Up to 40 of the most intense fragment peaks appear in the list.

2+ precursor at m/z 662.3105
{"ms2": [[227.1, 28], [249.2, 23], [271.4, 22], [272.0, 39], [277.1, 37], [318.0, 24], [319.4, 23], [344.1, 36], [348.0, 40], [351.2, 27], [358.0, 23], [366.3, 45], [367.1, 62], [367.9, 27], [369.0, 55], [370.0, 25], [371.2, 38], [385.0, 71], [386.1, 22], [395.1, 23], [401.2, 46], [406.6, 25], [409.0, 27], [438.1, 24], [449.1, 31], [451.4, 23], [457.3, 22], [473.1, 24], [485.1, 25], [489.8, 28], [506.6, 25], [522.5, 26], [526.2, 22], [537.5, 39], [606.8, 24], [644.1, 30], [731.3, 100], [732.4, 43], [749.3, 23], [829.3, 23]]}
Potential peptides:
* EFAFPPPVS[Phospho]PR - near certain, 99%
Mods: phosphorylation on S9
Chemical formula: C60H87N14O18P
Monoisotopic mass: 1322.6060 Da
Precursor error: +0.3 ppm
Share of listed intensity explained: 26%
Bond coverage: 5 of 10
Source protein: E3 ubiquitin-protein ligase CBL-B (Cblb, Q3TTA7)
Protein positions: 969-979
Organism: Mus musculus
Residues the ladder does not order: E1-F2, P6-S9, P10-R11
Marked peaks:
a2: 249.2
y2: 272.0
b2: 277.1
y5²⁺ or y6-H3PO4²⁺: 318.0
b3: 348.0
y6²⁺: 367.1
y7-H3PO4: 731.3
y7: 829.3

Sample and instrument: Organism(s): Mus musculus. The spectra were recorded on Orbitrap Fusion Lumos. Expect fragment mass errors of up to 0.5 m/z.